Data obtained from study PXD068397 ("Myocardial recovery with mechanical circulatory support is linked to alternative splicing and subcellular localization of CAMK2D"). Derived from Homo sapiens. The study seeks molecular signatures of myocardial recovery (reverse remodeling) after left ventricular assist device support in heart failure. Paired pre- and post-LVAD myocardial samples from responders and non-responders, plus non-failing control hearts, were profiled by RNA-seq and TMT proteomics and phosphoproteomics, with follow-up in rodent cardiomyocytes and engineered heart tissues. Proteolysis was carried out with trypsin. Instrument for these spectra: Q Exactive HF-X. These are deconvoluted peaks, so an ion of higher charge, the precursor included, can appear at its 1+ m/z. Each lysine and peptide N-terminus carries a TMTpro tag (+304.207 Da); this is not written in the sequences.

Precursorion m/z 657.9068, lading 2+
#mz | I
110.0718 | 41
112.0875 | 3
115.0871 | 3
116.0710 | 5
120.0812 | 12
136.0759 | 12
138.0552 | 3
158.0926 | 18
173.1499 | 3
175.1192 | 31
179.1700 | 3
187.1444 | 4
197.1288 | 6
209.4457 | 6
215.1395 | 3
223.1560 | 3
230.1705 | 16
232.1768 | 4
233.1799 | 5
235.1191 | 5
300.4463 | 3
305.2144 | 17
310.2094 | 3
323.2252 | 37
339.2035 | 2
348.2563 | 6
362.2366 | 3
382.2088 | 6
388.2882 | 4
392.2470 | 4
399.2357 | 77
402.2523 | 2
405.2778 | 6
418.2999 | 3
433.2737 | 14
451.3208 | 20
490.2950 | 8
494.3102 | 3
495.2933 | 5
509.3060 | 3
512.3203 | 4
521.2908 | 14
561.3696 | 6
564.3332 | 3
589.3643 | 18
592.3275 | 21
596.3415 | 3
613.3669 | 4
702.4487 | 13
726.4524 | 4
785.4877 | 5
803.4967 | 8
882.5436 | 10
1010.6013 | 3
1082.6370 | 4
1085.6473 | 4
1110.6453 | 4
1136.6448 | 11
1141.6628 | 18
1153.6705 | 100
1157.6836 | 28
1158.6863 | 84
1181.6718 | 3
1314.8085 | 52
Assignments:
175.1192  y1 +R
399.2357  y3 +E(-18.01)I
512.3203  y4 +L
613.3669  y5 +T
726.4524  y6 +L
882.5436  y8 +GV
433.2737  b1 +Q
490.2950  b2 +G
589.3643  b3 +V
702.4487  b4 +L
803.4967  b5 +T
158.0926  y1-17
382.2088  y3-17
494.3102  y4-18
495.2933  y4-17
596.3415  y5-17
785.4877  b5-18
405.2778  a1
561.3696  a3
1314.8085  parent
112.0875  Imm-R-17
305.2144  whole tag
Best candidate: QGVLTLE(-18.01)IR (0.90)
Modified residues: dehydration on E7
Calculated mass: 1313.7992 Da
Error: -0.1 ppm
Bonds covered: 7 of 8